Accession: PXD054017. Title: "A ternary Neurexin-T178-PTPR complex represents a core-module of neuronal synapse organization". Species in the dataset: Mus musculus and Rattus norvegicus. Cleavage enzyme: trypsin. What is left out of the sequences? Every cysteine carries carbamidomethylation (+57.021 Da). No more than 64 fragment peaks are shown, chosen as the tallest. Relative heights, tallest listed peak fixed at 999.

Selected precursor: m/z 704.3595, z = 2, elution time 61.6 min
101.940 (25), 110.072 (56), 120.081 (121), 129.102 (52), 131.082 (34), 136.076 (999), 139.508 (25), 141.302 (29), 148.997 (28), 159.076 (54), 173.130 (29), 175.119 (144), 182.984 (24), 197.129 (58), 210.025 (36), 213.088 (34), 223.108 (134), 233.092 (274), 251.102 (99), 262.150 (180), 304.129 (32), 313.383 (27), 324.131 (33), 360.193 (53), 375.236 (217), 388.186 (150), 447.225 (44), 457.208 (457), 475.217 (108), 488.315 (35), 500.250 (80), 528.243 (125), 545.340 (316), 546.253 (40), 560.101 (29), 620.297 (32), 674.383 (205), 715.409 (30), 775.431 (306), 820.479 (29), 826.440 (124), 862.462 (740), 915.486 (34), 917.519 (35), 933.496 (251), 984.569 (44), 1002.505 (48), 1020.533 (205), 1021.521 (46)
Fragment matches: y1+ +R (175.119), y2+ +S (262.150), y3+ +L (375.236), y4+ +L (488.315), y5+ +G (545.340), y6+ +E (674.383), y7+ +T (775.431), y8+ +S (862.462), y9+ +A (933.496), y10+ +S (1020.533), b3+ +[Gln->pyro-Glu]-QLY (388.186), b4+ +S (475.217), b5+ +A (546.253), y9-H2O+ (915.486), b4-H2O+ (457.208), b5-H2O+ (528.243), a2+ (197.129), a3+ (360.193), a4+ (447.225), internal-SA-CO (131.082), internal-SA (159.076), internal-YS-CO (223.108), internal-YS-H2O (233.092), internal-YS (251.102), imm(Y) (136.076)
Possible peptides: {"[Gln->pyro-Glu]-QLYSASTEGLLSR": "almost certain, 99%"}
Modified residues: cyclisation to pyroglutamate on the N-terminus
Chemical formula: C61H98N16O22
Mass error: +0.2 ppm
Explained intensity: 83%
Bond coverage: 10 of 12
Source protein: Inactive dipeptidyl peptidase 10 (Dpp10, Q6Q629)
Precursor neutral mass: 1406.704 Da